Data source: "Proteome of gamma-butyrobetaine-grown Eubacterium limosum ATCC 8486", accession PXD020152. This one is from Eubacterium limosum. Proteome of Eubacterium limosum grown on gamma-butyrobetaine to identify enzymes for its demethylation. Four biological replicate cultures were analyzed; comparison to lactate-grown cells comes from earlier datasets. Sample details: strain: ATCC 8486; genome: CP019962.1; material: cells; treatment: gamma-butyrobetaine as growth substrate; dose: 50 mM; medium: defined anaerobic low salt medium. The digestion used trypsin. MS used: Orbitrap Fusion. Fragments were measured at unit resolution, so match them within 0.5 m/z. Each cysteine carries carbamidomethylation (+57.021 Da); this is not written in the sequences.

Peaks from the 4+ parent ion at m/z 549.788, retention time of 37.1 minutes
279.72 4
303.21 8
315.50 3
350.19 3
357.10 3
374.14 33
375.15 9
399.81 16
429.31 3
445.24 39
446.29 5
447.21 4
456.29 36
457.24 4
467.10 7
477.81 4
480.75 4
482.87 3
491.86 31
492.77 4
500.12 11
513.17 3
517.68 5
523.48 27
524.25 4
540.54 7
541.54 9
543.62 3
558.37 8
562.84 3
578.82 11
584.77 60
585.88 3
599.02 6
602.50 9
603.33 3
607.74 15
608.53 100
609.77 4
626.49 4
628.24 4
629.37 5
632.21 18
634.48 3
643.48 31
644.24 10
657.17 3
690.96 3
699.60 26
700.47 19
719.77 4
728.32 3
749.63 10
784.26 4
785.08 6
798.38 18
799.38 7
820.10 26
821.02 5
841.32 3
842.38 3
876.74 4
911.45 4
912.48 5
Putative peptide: QADAELAVIAQQEAEALAAQR (0.99)
Molecular formula: C92H154N28O34
Calculated monoisotopic mass: 2195.1182 Da
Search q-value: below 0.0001
Residues the ladder does not order: Q1-L6, Q11-E15, Q20-R21
Annotation:
279.72 4 unknown
303.21 8 y2
315.50 3 unknown
350.19 3 unknown
357.10 3 unknown
374.14 33 y3
375.15 9 y3 iso1
399.81 16 b8++
429.31 3 unknown
445.24 39 y4
446.29 5 y4 iso1
447.21 4 unknown
456.29 36 b9++
457.24 4 unknown
467.10 7 unknown
477.81 4 unknown
480.75 4 unknown
482.87 3 unknown
491.86 31 b10++
492.77 4 unknown
500.12 11 unknown
513.17 3 unknown
517.68 5 unknown
523.48 27 unknown
524.25 4 unknown
540.54 7 unknown
541.54 9 unknown
543.62 3 unknown
558.37 8 y5
562.84 3 unknown
578.82 11 unknown
584.77 60 unknown
585.88 3 unknown
599.02 6 unknown
602.50 9 unknown
603.33 3 unknown
607.74 15 y11++
608.53 100 unknown
609.77 4 unknown
626.49 4 unknown
628.24 4 b6
629.37 5 y6
632.21 18 unknown
634.48 3 unknown
643.48 31 y12++
644.24 10 unknown
657.17 3 unknown
690.96 3 unknown
699.60 26 unknown
700.47 19 unknown
719.77 4 unknown
728.32 3 unknown
749.63 10 y14++
784.26 4 unknown
785.08 6 unknown
798.38 18 b8
799.38 7 b8 iso1
820.10 26 b16++
821.02 5 unknown
841.32 3 unknown
842.38 3 unknown
876.74 4 unknown
911.45 4 b9
912.48 5 unknown